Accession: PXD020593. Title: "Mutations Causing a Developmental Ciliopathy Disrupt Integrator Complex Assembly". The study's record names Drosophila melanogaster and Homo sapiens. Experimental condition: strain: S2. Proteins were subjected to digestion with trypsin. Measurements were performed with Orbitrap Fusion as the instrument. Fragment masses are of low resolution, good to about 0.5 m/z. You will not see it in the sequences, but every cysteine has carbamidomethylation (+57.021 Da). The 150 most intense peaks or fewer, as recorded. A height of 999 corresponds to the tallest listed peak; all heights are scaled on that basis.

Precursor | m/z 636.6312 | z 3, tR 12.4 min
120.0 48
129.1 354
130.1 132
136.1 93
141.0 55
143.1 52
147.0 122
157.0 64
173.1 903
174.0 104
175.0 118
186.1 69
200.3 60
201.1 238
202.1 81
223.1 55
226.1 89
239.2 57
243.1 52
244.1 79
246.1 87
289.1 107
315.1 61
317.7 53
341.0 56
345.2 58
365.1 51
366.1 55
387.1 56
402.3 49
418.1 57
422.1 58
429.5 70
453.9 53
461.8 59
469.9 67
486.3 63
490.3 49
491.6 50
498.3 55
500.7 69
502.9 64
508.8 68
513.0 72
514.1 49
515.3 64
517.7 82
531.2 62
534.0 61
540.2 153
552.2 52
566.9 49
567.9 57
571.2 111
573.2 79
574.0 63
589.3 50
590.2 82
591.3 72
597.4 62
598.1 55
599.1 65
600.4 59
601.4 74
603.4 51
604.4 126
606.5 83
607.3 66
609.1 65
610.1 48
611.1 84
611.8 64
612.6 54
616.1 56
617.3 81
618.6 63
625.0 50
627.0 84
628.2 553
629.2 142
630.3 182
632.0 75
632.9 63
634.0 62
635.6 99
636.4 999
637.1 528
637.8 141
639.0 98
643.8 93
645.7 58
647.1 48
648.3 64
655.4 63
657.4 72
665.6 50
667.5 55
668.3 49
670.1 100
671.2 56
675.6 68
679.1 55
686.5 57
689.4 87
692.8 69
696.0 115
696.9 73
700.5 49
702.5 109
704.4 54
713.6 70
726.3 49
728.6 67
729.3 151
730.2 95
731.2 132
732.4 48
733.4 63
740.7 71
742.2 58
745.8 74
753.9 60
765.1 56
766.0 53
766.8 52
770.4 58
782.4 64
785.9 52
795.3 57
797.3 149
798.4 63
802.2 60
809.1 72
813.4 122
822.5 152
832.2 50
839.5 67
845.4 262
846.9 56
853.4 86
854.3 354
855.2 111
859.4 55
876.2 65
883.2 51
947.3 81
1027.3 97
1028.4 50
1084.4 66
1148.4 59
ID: SINSDDKSNAM[+15.9949]TPLENR
Certainty: 0.99
Competing matches: nothing close
Modified residues: oxidation on M11
Molecular formula: C75H126N24O32S
Precursor mass error: +1.4 ppm
Intensity explained: 22%
Backbone bonds with an ion: 11 of 16
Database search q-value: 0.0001
Organism: Drosophila melanogaster
Measured neutral mass: 1906.872 Da
Explained peaks: a2 (173.1) | y1 (175.0) | b2 (201.1) | y2 (289.1) | b3 (315.1) | b4 (402.3) | y3 (418.1) | b11^2 (590.2) | y5 (628.2) | y5 isotope (629.2) | b13^2 (689.4) | y6 (729.3) | b14^2 (745.8) | y14^2 (797.3) | y15^2 (854.3) | y8 (947.3) | y10 (1148.4)